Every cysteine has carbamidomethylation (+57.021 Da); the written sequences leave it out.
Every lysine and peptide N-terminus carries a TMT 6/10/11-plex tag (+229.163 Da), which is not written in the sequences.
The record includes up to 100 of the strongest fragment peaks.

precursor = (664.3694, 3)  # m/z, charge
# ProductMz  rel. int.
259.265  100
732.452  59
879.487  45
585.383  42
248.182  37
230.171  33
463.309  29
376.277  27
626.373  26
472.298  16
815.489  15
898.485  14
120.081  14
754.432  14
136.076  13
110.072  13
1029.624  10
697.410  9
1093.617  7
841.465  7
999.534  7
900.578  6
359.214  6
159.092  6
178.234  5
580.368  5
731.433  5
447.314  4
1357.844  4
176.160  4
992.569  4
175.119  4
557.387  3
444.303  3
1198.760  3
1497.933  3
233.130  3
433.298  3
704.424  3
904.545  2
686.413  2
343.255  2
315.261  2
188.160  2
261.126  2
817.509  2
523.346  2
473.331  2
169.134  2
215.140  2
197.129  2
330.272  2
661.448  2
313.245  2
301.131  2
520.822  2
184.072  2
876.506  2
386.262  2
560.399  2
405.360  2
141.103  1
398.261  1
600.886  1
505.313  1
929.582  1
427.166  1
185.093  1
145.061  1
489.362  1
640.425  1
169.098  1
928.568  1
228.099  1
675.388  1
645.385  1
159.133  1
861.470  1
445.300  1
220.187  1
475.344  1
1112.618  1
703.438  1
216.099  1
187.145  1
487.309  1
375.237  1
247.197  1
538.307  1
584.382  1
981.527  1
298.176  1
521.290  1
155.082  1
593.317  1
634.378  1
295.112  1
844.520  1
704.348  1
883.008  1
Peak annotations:
* 376.277 = y(1)
* 463.309 = y(2)
* 626.373 = y(3)
* 697.410 = y(4)
* 754.432 = y(5)
* 841.465 = y(6)
* 898.485 = y(7)
* 999.534 = y(8)
* 1112.618 = y(9)
* 359.214 = b(1)
* 472.298 = b(2)
* 585.383 = b(3)
* 732.452 = b(4)
* 879.487 = b(5)
* 992.569 = b(6)
* 1093.617 = b(7)
* 445.300 = y(2)-H2O
* 981.527 = y(8)-H2O
* 815.489 = b(5)-CH4SO
* 861.470 = b(5)-H2O
* 928.568 = b(6)-CH4SO
* 1029.624 = b(7)-CH4SO
* 444.303 = a(2)
* 557.387 = a(3)
* 145.061 = internal GS
* 187.145 = internal IT-CO
* 197.129 = internal IT-H2O
* 215.140 = internal IT
* 216.099 = internal SGA
* 261.126 = internal M[Oxidation]I
* 295.112 = internal FM[Oxidation]
* 120.081 = imm. F
* 136.076 = imm. Y
* 230.171 = intact tag
Sequence: EIIFM[Oxidation]ITGSGAYSK (99%)
Monoisotopic mass: 1990.0851 Da
Bond coverage: 13 of 13
From protein: Peptide chain release factor 1 (prfA, P45872)
Organism: Bacillus subtilis
Measured neutral mass: 1990.086 Da
Residues the ladder does not order: none

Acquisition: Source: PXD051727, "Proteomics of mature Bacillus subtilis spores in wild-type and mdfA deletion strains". This one is from Bacillus subtilis PY79. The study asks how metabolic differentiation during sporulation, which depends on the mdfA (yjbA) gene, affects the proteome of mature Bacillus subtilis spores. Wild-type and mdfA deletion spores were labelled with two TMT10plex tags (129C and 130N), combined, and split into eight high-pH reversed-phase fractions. The sample: strain: PY79; material: mature spores; extract: high pH reversed-phase peptide fraction; fraction: 7. Protein digestion was performed with trypsin. Acquired on Orbitrap Fusion.